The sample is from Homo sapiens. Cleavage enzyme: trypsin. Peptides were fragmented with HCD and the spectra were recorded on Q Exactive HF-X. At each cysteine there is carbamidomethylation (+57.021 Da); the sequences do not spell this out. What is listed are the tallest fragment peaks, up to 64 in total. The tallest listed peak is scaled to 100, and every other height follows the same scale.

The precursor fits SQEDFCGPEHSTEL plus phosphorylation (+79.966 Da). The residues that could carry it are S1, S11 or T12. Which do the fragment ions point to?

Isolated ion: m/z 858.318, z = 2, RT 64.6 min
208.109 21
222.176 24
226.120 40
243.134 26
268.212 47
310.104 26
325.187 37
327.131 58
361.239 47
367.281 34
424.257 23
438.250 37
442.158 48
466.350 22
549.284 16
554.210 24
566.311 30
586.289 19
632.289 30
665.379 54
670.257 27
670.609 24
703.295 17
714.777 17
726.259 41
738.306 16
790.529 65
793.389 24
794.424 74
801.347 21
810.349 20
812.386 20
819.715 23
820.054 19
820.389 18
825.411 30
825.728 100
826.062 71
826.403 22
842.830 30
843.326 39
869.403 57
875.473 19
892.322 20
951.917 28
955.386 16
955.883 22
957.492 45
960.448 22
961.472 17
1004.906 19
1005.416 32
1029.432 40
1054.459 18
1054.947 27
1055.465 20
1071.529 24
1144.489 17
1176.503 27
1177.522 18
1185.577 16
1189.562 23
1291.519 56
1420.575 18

Ion(s) y8 at 869.403, y9 at 1029.432 and y11 at 1291.519: match for S1, no match for S11. S1 accounts for y8 at 869.403, y9 at 1029.432 and y11 at 1291.519, which T12 cannot do. S[Phospho]QEDFCGPEHSTEL, modified at S1.

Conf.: 99%
Identified fragments:
mz,ion
586.29,y5
812.39,y7
869.40,y8
1029.43,y9
1176.50,y10
1291.52,y11
1420.58,y12
243.13,y2-H2O
327.13,b3-H3PO4
442.16,b4-H3PO4